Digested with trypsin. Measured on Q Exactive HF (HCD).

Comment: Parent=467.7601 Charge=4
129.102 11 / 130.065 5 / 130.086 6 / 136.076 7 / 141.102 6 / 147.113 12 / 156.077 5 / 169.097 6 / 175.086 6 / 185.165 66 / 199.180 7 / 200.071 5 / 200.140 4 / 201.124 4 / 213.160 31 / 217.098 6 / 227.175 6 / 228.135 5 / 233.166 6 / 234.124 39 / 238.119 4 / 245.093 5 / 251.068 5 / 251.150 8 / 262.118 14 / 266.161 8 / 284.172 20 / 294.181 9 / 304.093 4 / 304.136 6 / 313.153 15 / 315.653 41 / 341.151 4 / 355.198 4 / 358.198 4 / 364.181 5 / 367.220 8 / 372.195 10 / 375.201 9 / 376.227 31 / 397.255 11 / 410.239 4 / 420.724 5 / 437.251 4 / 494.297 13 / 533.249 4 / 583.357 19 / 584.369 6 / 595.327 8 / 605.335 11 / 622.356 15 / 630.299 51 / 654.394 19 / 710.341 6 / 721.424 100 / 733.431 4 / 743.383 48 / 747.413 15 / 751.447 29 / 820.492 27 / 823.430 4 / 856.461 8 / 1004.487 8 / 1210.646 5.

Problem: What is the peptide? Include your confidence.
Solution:
- NFIPNRFDIPASVIHK, 99%

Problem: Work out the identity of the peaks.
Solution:
- y1-18, 129.10
- y1-17, 130.09
- y1, 147.11
- a2, 234.12
- b2-17, 245.09
- b2, 262.12
- y2-18, 266.16
- y2, 284.17
- int. PASV, 355.20
- y7-18^2+, 367.22
- b3, 375.20
- y7^2+, 376.23
- y3, 397.26
- int. SVIH, 437.25
- int. NRFD, 533.25
- y5, 583.36
- int. PNRFD, 630.30
- y6, 654.39
- y7-18, 733.43
- int. PNRFDI, 743.38
- y13^2+, 747.41
- y7, 751.45
- b8, 1004.49